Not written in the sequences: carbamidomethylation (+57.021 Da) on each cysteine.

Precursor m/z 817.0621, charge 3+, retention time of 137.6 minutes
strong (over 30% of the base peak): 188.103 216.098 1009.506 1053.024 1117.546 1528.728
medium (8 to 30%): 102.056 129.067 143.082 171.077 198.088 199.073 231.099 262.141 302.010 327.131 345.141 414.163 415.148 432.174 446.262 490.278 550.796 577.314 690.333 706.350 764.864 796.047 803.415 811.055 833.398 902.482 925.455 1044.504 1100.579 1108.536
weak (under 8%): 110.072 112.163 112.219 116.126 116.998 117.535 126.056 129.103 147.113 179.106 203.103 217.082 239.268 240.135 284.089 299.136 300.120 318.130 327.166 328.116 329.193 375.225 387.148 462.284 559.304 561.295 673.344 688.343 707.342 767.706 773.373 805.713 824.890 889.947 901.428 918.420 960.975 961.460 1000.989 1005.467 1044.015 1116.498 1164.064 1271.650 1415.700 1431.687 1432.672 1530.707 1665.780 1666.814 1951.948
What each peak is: 102.056 is E immonium | 110.072 is H immonium | 129.103 is y(1)-18 | 143.082 is int AA | 147.113 is y(1) | 188.103 is a(2) | 198.088 is b(2)-18 | 199.073 is b(2)-17 | 203.103 is int TE-28 | 216.098 is b(2) | 217.082 is int ES | 231.099 is int TE | 240.135 is int PAA | 262.141 is y(2) | 300.120 is int TES-18 | 318.130 is int TES | 327.131 is b(3)-18 | 327.166 is int SPAA | 328.116 is b(3)-17 | 345.141 is b(3) | 375.225 is y(3) | 414.163 is b(4)-18 | 415.148 is b(4)-17 | 432.174 is b(4) | 446.262 is y(4) | 490.278 is int PAAIH | 550.796 is y(10)^2 | 561.295 is y(5) | 690.333 is y(6) | 707.342 is y(13)-18^2 | 764.864 is y(14)^2 | 803.415 is y(7) | 811.055 is precursor-18^3 | 824.890 is y(15)-17^2 | 833.398 is y(15)^2 | 889.947 is y(16)^2 | 902.482 is y(8) | 925.455 is y(17)^2 | 960.975 is y(18)^2 | 1000.989 is y(19)-17^2 | 1009.506 is y(19)^2 | 1044.015 is y(20)-18^2 | 1044.504 is y(20)-17^2 | 1053.024 is y(20)^2 | 1100.579 is y(10) | 1108.536 is y(21)-18^2 | 1117.546 is y(21)^2 | 1271.650 is y(12) | 1431.687 is y(13) | 1528.728 is y(14) | 1665.780 is y(15)
First choice: NTESPAAIHPCGNPTVIEDALDK [high, 99%]
Modified residues: only the fixed ones; Molecular formula: C103H165N29O38S; Calculated mass: 2448.1591 Da; Mass error: +2.2 ppm; Explained intensity: 79%; Cleavages seen: 19 of 22; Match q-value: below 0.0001; Protein: Leiomodin-2 (LMOD2, Q6P5Q4); Residues: 183-205; Precursor neutral mass: 2448.164 Da; Order taken from the database: N1-T2, G12-N13, P14-T15

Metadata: The sample derives from Homo sapiens. Conditions of this sample: run type: pooled QC; method: Q Exactive HF-X, label-free data-dependent acquisition, unfractionated. Protein cleavage by trypsin. Method used for fragmentation: HCD.